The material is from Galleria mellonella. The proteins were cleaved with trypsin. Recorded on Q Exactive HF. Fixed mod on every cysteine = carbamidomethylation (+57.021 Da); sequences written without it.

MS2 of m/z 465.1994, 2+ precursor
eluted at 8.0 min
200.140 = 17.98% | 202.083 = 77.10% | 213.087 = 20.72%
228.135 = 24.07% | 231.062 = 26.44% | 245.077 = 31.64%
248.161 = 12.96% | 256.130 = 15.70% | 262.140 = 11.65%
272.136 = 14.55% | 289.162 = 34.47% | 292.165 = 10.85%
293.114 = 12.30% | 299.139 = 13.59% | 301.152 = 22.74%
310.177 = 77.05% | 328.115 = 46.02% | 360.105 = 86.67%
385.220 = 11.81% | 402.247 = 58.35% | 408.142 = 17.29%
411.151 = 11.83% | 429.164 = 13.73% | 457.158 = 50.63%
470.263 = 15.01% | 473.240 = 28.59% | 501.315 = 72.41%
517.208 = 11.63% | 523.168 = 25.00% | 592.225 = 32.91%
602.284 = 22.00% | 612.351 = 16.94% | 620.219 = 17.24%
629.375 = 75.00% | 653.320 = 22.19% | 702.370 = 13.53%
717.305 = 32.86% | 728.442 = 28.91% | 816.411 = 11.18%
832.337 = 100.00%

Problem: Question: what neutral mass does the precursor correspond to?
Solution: Result 928.384 Da; calc: (m/z − 1.00728) × 2.

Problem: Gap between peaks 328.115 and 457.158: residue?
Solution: That is a gap of 129.043, so it matches glutamate (E) (residue mass 129.043).

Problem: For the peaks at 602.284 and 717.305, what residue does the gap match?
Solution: Gap: 115.021 | Match: aspartate (D) | Residue mass: 115.027

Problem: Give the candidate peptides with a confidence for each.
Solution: PDDEYYK, near certain

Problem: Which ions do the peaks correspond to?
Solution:
310.18,y2
473.24,y3
602.28,y4
717.31,y5
832.34,y6
213.09,b2
328.12,b3
457.16,b4
620.22,b5
292.17,y2-H2O
429.16,a4
592.23,a5
360.11,int DDE
408.14,int DEY
523.17,int DDEY

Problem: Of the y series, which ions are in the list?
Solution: y2, y3, y4, y5 and y6.

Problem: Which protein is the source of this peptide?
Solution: Arylphorin (LOC113516268, Q24995), residues 53 to 59 (shared; other genes: 2).

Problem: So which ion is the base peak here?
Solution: The signal at m/z 832.337 corresponds to y6, namely the last 6 residues (DDEYYK), charge 1+.